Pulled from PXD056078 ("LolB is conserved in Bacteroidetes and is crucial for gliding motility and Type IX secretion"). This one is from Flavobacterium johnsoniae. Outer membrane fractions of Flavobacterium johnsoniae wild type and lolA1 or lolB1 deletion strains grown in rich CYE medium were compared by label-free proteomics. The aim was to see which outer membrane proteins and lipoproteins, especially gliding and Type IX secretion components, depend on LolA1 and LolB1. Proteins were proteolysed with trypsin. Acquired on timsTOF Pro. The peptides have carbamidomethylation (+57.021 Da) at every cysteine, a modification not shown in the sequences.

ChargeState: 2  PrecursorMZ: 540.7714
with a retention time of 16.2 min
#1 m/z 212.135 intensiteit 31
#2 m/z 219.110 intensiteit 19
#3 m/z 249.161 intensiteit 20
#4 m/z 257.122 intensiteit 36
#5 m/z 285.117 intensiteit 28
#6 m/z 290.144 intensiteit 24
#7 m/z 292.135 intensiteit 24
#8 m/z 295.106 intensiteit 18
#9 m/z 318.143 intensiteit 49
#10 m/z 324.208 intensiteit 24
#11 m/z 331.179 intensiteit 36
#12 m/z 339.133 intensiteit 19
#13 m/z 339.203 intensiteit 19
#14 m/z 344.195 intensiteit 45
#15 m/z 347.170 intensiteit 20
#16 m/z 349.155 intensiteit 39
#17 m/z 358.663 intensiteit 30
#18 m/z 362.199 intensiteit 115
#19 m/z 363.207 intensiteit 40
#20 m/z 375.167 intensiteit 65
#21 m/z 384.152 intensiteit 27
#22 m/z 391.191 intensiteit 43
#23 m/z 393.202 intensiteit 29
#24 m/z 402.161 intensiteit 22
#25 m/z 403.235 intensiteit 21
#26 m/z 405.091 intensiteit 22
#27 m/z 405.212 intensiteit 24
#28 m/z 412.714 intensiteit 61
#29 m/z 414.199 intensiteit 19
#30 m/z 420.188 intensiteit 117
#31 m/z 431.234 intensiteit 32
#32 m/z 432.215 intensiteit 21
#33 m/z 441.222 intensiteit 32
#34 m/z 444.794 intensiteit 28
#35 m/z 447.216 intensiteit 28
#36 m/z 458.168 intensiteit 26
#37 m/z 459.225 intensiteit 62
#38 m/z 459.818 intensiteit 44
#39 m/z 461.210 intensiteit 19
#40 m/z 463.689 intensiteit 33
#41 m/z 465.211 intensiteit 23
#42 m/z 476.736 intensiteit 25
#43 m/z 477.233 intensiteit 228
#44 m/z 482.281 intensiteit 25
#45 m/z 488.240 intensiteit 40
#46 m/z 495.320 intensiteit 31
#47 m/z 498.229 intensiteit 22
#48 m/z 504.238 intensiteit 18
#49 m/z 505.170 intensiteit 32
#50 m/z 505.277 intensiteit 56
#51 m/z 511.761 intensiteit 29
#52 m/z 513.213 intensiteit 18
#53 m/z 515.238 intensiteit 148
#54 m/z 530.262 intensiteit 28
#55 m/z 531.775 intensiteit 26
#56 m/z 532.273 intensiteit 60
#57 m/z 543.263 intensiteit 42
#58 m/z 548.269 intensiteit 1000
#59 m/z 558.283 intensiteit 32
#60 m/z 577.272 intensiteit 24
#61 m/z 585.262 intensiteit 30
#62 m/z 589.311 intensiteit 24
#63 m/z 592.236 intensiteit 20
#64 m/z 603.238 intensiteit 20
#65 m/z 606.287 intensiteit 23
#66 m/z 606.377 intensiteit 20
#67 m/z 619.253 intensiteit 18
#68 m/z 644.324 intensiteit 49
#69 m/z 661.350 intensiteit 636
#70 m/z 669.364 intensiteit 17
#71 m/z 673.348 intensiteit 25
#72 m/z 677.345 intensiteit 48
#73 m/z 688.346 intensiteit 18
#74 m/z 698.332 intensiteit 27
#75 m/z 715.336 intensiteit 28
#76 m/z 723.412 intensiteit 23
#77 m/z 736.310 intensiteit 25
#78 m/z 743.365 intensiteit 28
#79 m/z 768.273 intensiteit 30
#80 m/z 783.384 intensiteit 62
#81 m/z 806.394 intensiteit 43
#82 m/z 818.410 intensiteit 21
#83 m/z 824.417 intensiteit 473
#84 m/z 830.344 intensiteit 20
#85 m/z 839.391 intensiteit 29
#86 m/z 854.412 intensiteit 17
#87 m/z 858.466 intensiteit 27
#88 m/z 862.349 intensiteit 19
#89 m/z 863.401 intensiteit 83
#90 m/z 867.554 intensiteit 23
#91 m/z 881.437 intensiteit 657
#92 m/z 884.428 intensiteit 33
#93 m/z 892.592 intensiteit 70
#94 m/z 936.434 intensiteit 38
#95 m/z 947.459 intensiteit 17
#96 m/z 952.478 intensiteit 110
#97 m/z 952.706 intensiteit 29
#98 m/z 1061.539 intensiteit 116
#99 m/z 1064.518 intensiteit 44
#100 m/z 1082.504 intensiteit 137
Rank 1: GAAGYIADNTK, high
PTMs: none
Molecular formula: C46H73N13O17
Calculated monoisotopic mass: 1079.5247 Da
Explained intensity: 59%
Bond coverage: 7 of 10
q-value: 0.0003
Protein: Susd and RagB outer membrane lipoprotein (SAMN05444388_10227, A0A1M5IBB6)
Protein positions: 390-400
Observed mass: 1079.528 Da
Specificity: one end was not made by the enzyme
Assigned peaks: 257.122 b4, 331.179 y6^2+, 344.195 y3-H2O, 362.199 y3, 402.161 int(ADNT), 405.212 int(AGYI), 412.714 y7^2+, 414.199 int(IADN), 420.188 b5, 432.215 y8-H2O^2+, 441.222 y8^2+, 459.225 y4-H2O, 476.736 y9^2+, 477.233 y4, 530.262 y5-H2O, 548.269 y5, 644.324 y6-NH3, 661.350 y6, 806.394 y7-H2O, 824.417 y7, 881.437 y8, 952.478 y9